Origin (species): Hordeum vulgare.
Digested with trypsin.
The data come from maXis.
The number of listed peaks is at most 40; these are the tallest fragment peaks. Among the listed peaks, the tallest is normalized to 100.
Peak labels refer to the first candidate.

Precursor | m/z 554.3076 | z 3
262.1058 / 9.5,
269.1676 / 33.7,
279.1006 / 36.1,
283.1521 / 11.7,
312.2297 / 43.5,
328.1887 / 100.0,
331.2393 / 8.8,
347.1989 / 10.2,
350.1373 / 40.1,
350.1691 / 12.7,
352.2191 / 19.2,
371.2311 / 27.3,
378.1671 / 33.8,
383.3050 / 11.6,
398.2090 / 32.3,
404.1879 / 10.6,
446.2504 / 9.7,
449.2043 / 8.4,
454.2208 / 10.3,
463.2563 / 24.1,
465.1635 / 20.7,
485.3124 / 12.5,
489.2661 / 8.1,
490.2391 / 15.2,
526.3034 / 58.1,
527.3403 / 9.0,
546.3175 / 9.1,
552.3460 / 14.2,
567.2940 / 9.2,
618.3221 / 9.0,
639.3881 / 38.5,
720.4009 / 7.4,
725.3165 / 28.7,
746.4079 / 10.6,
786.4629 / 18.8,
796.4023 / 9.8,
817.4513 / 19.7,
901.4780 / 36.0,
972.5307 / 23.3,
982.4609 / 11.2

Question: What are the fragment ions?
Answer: 269.1676: y2; 398.2090: y3; 526.3034: y4; 639.3881: y5; 786.4629: y6; 901.4780: y7; 972.5307: y8; 312.2297: b3; 328.1887: internal-LVD; 350.1373: internal-DYA; 371.2311: internal-LKE; 378.1671: internal-VDY; 449.2043: internal-VDYA; 465.1635: internal-DYAD

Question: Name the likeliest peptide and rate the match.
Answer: VVLVDYADFLKELH (very high)

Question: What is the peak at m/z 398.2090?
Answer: The ion y3 accounts for m/z 398.2090: the last 3 residues (ELH), charge 1+.

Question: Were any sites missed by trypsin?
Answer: missed=1; after K11.

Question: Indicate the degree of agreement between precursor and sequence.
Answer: The mass error is +8.3 ppm, as the calculated m/z is 554.3030.

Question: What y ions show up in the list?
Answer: y2, y3, y4, y5, y6, y7 and y8.